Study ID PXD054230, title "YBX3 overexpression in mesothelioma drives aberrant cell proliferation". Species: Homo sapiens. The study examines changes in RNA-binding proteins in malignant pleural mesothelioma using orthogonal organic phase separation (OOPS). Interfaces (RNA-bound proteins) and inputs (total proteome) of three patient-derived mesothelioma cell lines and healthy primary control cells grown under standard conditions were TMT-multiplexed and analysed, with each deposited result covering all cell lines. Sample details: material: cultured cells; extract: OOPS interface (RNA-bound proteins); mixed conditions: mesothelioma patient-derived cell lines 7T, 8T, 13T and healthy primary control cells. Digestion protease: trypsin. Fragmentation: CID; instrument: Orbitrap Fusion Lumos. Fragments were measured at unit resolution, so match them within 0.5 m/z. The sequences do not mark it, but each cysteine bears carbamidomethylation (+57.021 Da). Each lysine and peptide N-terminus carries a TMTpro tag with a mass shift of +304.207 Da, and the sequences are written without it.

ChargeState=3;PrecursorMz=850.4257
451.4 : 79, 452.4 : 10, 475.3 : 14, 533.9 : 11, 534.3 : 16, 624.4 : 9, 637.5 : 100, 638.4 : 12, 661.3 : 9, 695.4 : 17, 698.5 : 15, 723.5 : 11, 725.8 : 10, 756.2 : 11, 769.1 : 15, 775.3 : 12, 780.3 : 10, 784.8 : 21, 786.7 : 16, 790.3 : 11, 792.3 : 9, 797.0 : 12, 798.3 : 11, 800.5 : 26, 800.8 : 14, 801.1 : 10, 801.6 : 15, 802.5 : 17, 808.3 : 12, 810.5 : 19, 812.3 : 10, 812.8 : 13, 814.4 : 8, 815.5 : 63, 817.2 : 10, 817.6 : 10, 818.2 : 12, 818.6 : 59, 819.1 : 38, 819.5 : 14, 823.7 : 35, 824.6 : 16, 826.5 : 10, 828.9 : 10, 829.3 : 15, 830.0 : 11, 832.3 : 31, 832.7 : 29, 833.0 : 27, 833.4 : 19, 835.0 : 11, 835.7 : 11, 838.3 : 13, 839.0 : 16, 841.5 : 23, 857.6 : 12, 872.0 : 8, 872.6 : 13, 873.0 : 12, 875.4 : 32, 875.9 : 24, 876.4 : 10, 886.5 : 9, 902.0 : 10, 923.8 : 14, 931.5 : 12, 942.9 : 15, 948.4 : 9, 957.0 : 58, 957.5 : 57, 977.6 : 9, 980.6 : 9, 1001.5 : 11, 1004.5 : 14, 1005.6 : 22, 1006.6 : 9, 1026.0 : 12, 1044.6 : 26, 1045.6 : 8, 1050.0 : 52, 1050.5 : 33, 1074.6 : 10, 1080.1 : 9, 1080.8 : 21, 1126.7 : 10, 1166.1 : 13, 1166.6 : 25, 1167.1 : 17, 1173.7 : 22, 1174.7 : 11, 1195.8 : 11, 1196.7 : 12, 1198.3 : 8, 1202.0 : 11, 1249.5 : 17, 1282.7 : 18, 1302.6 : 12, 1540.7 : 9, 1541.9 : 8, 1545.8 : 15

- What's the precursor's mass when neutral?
  From (m/z − 1.00728) × 3 we get 2548.255 Da.

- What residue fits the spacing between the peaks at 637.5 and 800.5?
  Between the peaks lies a gap of 163.0, matching tyrosine (Y), for which the residue mass is 163.1.

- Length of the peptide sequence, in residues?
  It contains 16 residues.

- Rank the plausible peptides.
  GLPDDELEEDQFGYWK
Reliability: 99%

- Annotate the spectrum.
  451.4 y1 | 452.4 y1 isotope | 475.3 b2 | 637.5 y2 | 638.4 y2 isotope | 800.5 y3 | 802.5 b5 | 857.6 y4 | 875.4 b13++ | 931.5 b6 | 957.0 b14++ | 1004.5 y5 | 1044.6 b7 | 1045.6 b7 isotope | 1050.0 b15++ | 1173.7 b8 | 1174.7 b8 isotope | 1302.6 b9 | 1545.8 b11

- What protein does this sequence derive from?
  DNA excision repair protein ERCC-6 (ERCC6, Q03468), residues 821 to 836.

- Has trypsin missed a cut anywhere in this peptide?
  None present.

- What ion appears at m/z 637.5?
  What appears at m/z 637.5 is y2, namely the last 2 residues (WK), charge 1+.